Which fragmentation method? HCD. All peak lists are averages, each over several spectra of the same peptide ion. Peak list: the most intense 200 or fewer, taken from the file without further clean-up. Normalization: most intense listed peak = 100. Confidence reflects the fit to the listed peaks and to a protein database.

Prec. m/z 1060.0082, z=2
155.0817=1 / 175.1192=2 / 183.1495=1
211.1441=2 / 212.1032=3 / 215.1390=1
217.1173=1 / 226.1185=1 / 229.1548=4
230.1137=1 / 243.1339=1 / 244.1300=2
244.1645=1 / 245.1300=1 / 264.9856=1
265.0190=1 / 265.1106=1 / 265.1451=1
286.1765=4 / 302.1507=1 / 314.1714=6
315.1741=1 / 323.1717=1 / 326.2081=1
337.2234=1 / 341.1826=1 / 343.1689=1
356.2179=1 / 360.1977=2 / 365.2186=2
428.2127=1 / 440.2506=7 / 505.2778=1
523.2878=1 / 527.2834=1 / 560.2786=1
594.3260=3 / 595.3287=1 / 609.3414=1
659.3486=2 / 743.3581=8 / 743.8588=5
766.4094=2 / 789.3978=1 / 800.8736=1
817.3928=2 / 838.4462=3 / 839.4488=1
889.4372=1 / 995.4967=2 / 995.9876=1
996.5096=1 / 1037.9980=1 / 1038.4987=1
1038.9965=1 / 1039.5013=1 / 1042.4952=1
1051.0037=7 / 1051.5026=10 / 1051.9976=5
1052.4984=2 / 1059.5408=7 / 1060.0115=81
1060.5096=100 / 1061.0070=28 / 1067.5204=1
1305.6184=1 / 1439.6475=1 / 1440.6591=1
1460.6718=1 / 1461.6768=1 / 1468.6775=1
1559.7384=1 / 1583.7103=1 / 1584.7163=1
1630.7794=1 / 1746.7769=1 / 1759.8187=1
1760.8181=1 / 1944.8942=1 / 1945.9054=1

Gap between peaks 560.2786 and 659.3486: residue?
The peaks are 99.0700 apart, matching valine (V) with residue mass 99.0684.

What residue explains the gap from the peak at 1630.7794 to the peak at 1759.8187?
That is a gap of 129.0393, so it matches glutamate (E) (residue mass 129.0426).

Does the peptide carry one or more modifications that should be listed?
None.

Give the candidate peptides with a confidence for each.
EIIYDYNRYTEVAENAR
Confidence: confident, 99%

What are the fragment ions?
175.1192: y_1, 215.1390: a_2, 243.1339: b_2, 343.1689: y_3-NH3, 356.2179: b_3, 360.1977: y_3, 560.2786: y_5, 659.3486: y_6, 743.3581: y_12²⁺, 743.8588: y_12²⁺ iso1, 800.8736: y_13²⁺, 889.4372: y_8, 995.4967: y_16²⁺, 995.9876: y_16²⁺ iso1, 1051.0037: prec-H2O²⁺, 1051.5026: prec-H2O²⁺ iso1, 1051.9976: prec-H2O²⁺ iso2, 1052.4984: prec-H2O²⁺ iso3, 1060.0115: prec²⁺, 1060.5096: prec²⁺ iso1, 1061.0070: prec²⁺ iso2, 1067.5204: b_8, 1305.6184: y_11-NH3, 1460.6718: b_11, 1461.6768: b_11 iso1, 1468.6775: y_12-NH3, 1559.7384: b_12, 1583.7103: y_13-NH3, 1584.7163: y_13-NH3 iso1, 1630.7794: b_13, 1746.7769: y_14-NH3, 1759.8187: b_14, 1760.8181: b_14 iso1, 1944.8942: b_16, 1945.9054: b_16 iso1

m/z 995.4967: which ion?
m/z 995.4967 is labelled y_16²⁺, which refers to the last 16 residues (IIYDYNRYTEVAENAR), charge 2+.

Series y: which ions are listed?
y1, y3, y5, y6, y8, y12, y13 and y16.

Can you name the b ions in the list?
b2, b3, b8, b11, b12, b13, b14 and b16.